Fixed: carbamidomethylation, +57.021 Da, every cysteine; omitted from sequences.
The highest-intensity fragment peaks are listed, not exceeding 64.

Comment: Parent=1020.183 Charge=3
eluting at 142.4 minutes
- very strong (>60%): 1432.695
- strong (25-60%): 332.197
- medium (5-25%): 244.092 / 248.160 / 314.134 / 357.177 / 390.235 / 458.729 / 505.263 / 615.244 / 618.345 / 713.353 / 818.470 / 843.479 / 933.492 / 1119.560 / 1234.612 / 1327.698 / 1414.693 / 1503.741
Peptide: ALFVNNALLDQAGVEAPTDWDSLLDAATK (90%)
Calculated monoisotopic mass: 3057.5295 Da
Matched intensity: 100%
Backbone bonds with an ion: 13 of 28
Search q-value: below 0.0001
Neutral mass: 3057.527 Da
Residues whose order the peaks leave open: A1-F3, V4-L8, L9-G13, V14-E15, P17-T18, S22-L23, T28-K29
Annotated peaks:
- 1432.695: y13
- 332.197: b3
- 713.353: b7-NH3
- 818.470: y8
- 1119.560: y10
- 933.492: y9
- 1234.612: y11
- 505.263: y5
- 390.235: y4
- 314.134: PTD internal
- 1503.741: y14
- 618.345: y6
- 843.479: b8
- 357.177: LDQ internal
- 248.160: y2
- 615.244: PTDWD internal
- 1327.698: b13
- 458.729: y9-NH3++
- 1414.693: y13-H2O
- 244.092: DQ internal

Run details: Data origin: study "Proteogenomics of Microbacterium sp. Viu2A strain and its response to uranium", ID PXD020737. Sampled organism(s): Microbacterium sp. Experimental condition: strain: Viu2A. Protease used: trypsin. Measured on Q Exactive HF.